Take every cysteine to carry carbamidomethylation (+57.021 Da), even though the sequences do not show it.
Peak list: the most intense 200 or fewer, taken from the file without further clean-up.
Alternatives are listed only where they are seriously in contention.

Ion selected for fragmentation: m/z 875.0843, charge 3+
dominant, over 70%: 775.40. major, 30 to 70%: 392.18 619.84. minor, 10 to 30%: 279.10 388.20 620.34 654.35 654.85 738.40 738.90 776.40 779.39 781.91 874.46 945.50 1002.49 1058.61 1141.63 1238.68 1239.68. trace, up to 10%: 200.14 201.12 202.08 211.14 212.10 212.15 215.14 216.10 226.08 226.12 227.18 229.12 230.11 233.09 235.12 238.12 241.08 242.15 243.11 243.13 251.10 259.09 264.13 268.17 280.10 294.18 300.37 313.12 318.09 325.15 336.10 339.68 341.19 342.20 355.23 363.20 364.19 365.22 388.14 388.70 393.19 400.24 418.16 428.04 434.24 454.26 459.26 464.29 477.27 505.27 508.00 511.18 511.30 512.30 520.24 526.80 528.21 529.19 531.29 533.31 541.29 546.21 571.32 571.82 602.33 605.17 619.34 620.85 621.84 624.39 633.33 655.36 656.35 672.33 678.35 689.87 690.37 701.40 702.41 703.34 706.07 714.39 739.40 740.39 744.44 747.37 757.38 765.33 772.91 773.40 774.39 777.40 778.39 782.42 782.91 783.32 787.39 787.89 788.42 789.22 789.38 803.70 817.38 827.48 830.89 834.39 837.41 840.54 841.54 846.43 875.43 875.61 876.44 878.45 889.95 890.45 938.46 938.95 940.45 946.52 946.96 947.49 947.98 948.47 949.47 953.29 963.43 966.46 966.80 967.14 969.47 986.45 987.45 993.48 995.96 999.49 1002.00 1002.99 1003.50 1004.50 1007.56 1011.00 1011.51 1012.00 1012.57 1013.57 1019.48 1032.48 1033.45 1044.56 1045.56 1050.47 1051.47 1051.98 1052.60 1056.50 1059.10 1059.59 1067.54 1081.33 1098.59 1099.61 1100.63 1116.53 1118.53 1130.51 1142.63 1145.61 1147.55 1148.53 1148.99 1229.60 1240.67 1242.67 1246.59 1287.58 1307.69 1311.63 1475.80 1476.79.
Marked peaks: 268.17 [y2], 541.29 [y4], 339.68 [y5++], 775.40 [y6], 388.20 [y6++], 945.50 [y8], 1141.63 [y10], 571.32 [y10++], 1238.68 [y11], 619.84 [y11++], 703.34 [y12++], 787.39 [y14++], 995.96 [y18++], 1116.53 [y20++], 279.10 [b2], 392.18 [b3], 505.27 [b4], 633.33 [b5], 747.37 [b6], 834.39 [b7], 963.43 [b8], 1050.47 [b9], 757.38 [y6-H2O], 1307.69 [y12-H3PO4], 654.35 [y12-H3PO4++], 689.87 [y13-H3PO4++], 1475.80 [y14-H3PO4], 738.40 [y14-H3PO4++], 778.39 [y14-H2O++], 781.91 [y15-H3PO4++], 846.43 [y16-H3PO4++], 889.95 [y17-H3PO4++], 946.96 [y18-H3PO4++], 1011.00 [y19-H3PO4++], 1067.54 [y20-H3PO4++], 817.38 [b7-NH3], 1032.48 [b9-H2O], 1033.45 [b9-NH3], 1130.51 [b10-NH3], 1287.58 [b12-H3PO4], 251.10 [a2], 364.19 [a3], 477.27 [a4], 201.12 [internal-DL-CO], 202.08 [internal-NS], 227.18 [internal-LI], 229.12 [internal-DL], 235.12 [internal-PH], 242.15 [internal-IQ], 243.11 [internal-QN], 294.18 [internal-PPV], 336.10 [internal-PAS[Phospho]], 342.20 [internal-DLI], 355.23 [internal-LIQ], 365.22 [internal-PPVA], 418.16 [internal-NSES], 464.29 [internal-PPVAV], 280.10 [b2 M+1], 388.70 [y6++ M+1], 393.19 [b3 M+1], 571.82 [y10++ M+1], 620.34 [y11++ M+1], 620.85 [y11++ M+2], 654.85 [y12-H3PO4++ M+1], 655.36 [y12-H3PO4++ M+2], 690.37 [y13-H3PO4++ M+1], 738.90 [y14-H3PO4++ M+1], 739.40 [y14-H3PO4++ M+2], 776.40 [y6 M+1], 777.40 [y6 M+2], 782.42 [y15-H3PO4++ M+1], 787.89 [y14++ M+1], 890.45 [y17-H3PO4++ M+1], 1011.51 [y19-H3PO4++ M+1], 1051.47 [b9 M+1], 1142.63 [y10 M+1], 1239.68 [y11 M+1]
Likeliest peptide: YDLIQNSESPAS[Phospho]PPVAVPHSWSR[Label:13C(6)] (0.99)
PTMs: phosphorylation on S12 and a heavy SILAC label on R23
Molecular formula: C107[13C]6H170N31O39P
Explained intensity: 59%
Bond coverage: 16 of 22
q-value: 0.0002
Species: Homo sapiens
Neutral mass: 2622.231 Da
Order not shown by the fragments: Y1-D2, P10-A11, P14-V15, A16-V17, S20-W21, S22-R23

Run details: Species of origin: Homo sapiens. Sample details: strain: Jurkat (CD22BBz CAR clone) co-incubated with NALM6; material: cells; time: 15 min co-incubation; extract: phosphopeptides (TiO2 and Fe-NTA enrichment); fraction: high pH fraction 11. enzyme=trypsin. MS instrument: Q Exactive HF-X | fragmentation: HCD.